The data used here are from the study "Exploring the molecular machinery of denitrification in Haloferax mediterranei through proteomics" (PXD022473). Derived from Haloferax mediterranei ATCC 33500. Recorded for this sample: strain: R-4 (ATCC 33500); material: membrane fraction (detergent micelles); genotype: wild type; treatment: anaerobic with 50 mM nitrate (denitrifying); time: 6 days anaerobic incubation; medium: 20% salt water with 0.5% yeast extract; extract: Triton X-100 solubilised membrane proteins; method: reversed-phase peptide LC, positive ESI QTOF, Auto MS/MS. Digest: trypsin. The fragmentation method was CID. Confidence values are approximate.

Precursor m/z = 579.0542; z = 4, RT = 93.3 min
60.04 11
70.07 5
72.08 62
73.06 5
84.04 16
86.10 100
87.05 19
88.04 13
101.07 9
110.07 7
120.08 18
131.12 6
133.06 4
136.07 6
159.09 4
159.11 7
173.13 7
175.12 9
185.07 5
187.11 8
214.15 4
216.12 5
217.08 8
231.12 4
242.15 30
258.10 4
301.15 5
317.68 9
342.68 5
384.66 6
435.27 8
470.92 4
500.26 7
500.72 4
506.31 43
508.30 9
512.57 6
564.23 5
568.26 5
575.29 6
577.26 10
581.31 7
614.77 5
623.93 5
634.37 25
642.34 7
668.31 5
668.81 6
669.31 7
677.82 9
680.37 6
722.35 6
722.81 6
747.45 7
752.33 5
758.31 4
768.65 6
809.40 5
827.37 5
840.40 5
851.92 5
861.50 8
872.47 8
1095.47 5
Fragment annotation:
y1	175.12
y3	435.27
y4	506.31
y5	634.37
y5(2+)	317.68
y6	747.45
y7	861.50
b2	242.15
b11(2+)	577.26
b16(2+)	840.40
y12-17(2+)	680.37
b11-18(2+)	568.26
b13-18(2+)	668.31
b13-17(2+)	668.81
int(SV)	187.11
Imm-V	72.08
Imm-Q-17	84.04
Imm-L/I	86.10
Imm-N	87.05
Imm-D	88.04
Imm-Q	101.07
Imm-H	110.07
Imm-F	120.08
b13-17(2+) 13C	669.31
Call: IQTDADVHGDTISVNLQALFR
Est. probability: 90%
Theoretical neutral mass: 2312.1761 Da | Matched intensity: 65% | Bonds covered: 8 of 20 | Protein: Uncharacterized protein (HFX_5226, I3R9Z8) | Position in protein: 58-78 | Organism: Haloferax mediterranei | Observed mass: 2312.188 Da